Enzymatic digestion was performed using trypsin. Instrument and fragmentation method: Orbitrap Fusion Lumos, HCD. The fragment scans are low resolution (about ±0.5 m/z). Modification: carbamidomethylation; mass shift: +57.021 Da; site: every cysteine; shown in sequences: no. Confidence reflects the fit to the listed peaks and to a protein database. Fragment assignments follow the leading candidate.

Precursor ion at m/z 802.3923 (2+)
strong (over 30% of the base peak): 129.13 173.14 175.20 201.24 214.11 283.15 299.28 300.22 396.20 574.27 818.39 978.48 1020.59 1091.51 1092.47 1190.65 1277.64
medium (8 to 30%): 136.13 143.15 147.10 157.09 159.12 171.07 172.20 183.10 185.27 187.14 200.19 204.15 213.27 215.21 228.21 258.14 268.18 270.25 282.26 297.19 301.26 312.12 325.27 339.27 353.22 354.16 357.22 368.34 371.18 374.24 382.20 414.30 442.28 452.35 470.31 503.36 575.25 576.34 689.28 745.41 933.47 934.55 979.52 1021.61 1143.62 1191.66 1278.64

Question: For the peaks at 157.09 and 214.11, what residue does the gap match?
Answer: Gap 57.02: glycine (G), residue mass 57.02.

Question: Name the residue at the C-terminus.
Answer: R, arginine.

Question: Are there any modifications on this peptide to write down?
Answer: No, nothing to report.

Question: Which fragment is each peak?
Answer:
  175.20 y1 +R
  374.24 y4 +AAG
  503.36 y5 +E
  574.27 y6 +A
  689.28 y7 +D
  818.39 y8 +E
  978.48 y9 +C
  1091.51 y10 +L
  1190.65 y11 +V
  1277.64 y12 +S
  157.09 b2 +VG
  214.11 b3 +G
  414.30 b5 +LS
  357.22 y4-17
  396.20 b5-18
  129.13 a2
  299.28 a4
  575.25 y6 13C
  979.52 y9 13C
  1092.47 y10 13C
  1191.66 y11 13C
  1278.64 y12 13C

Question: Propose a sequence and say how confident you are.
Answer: VGGLSVLCEDAEAAGR
Certainty: 99%

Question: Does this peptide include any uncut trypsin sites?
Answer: None present.

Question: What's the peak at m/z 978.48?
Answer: m/z 978.48 is due to y9, that is, the last 9 residues (CEDAEAAGR), charge 1+.